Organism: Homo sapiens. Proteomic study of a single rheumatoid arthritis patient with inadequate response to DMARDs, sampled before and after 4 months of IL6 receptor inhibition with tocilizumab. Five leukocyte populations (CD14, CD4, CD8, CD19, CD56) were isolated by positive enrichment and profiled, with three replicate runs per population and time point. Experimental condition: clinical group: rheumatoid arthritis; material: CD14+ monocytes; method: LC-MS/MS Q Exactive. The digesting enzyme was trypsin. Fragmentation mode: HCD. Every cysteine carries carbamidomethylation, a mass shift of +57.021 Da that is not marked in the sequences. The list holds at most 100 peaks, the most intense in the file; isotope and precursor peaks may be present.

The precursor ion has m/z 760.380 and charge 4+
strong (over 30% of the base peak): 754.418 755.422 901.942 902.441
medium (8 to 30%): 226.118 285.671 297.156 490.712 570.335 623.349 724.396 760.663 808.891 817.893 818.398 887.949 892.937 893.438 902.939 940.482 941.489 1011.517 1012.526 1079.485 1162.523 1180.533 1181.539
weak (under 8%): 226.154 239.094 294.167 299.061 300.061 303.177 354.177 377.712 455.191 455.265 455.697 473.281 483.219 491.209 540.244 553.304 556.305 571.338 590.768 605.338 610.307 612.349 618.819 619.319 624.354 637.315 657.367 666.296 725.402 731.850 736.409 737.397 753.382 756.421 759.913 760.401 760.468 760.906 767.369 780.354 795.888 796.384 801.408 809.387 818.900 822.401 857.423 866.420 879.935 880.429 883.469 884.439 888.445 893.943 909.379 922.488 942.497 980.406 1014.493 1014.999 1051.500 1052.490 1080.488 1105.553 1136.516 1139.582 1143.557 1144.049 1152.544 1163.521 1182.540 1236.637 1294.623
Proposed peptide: HRGEGENEAVTPKGATPAPQAGEPSPGLGAR
Confidence: 0.99
Calculated mass: 3037.4966 Da; Protein: Reticulon-1 (RTN1, Q16799); Residues: 24-54; Stretches of unproven order: H1-R2, G3-E6, N7-E8, P12-G14, G27-L28, G29-R31
Peak identities:
303.177 → y3
473.281 → y5
570.335 → y6
285.671 → y6²⁺
657.367 → y7
754.418 → y8
377.712 → y8²⁺
883.469 → y9
940.482 → y10
1011.517 → y11
1139.582 → y12
1236.637 → y13
618.819 → y13²⁺
753.382 → y16²⁺
294.167 → b2
666.296 → b6
909.379 → b8
455.191 → b8²⁺
980.406 → b9
490.712 → b9²⁺
1079.485 → b10
540.244 → b10²⁺
1180.533 → b11
590.768 → b11²⁺
731.850 → b14²⁺
767.369 → b15²⁺
817.893 → b16²⁺
866.420 → b17²⁺
901.942 → b18²⁺
1014.493 → b20²⁺
553.304 → y6-NH3
736.409 → y8-H2O
737.397 → y8-NH3
610.307 → y13-NH3²⁺
1162.523 → b11-H2O
808.891 → b16-H2O²⁺
857.423 → b17-H2O²⁺
892.937 → b18-H2O²⁺
226.118 → int PQ
226.154 → int PK
297.156 → int APQ
354.177 → int PQAG
483.219 → int PQAGE
455.697 → b8²⁺ 13C
571.338 → y6 13C
619.319 → y13²⁺ 13C
755.422 → y8 13C
756.421 → y8 13C2
809.387 → b16-H2O²⁺ 13C
818.398 → b16²⁺ 13C
818.900 → b16²⁺ 13C2
893.438 → b18-H2O²⁺ 13C
893.943 → b18-H2O²⁺ 13C2
902.441 → b18²⁺ 13C
902.939 → b18²⁺ 13C2
941.489 → y10 13C
942.497 → y10 13C2
1012.526 → y11 13C
1014.999 → b20²⁺ 13C
1080.488 → b10 13C
1163.521 → b11-H2O 13C
1181.539 → b11 13C
1182.540 → b11 13C2